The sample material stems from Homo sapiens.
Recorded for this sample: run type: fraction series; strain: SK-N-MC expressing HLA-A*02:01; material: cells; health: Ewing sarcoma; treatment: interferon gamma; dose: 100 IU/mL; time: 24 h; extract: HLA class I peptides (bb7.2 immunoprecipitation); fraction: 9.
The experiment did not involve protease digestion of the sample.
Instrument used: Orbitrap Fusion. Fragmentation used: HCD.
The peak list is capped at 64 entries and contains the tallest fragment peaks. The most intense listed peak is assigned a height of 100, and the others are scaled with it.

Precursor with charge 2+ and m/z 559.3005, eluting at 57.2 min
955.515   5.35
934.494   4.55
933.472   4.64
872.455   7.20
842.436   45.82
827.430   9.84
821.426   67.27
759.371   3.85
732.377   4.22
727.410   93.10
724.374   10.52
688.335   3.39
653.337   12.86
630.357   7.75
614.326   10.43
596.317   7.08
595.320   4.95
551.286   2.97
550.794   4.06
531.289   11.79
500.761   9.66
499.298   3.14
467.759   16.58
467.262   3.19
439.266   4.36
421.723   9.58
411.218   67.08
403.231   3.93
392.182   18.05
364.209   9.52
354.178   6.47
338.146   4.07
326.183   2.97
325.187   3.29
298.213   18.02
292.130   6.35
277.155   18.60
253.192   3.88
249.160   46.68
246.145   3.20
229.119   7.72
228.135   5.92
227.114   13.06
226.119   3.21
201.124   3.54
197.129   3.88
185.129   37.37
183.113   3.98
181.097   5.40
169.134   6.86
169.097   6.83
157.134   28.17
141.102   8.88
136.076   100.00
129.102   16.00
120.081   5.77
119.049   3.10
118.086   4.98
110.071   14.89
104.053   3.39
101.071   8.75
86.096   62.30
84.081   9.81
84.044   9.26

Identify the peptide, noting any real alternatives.
ALMEKDALQV
Certainty: 95%

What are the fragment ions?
{"118.09": "y1", "246.15": "y2", "933.47": "y8", "185.13": "b2", "688.34": "b6", "759.37": "b7", "872.46": "b8", "500.76": "b9++", "228.14": "y2-H2O", "229.12": "y2-NH3", "157.13": "a2", "84.04": "immonium E-H2O", "84.08": "immonium K-NH3", "86.10": "immonium L/I", "101.07": "immonium Q", "104.05": "immonium M"}

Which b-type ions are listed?
b2, b6, b7, b8 and b9.

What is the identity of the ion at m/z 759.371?
What appears at m/z 759.371 is b7, namely the first 7 residues (ALMEKDA), charge 1+.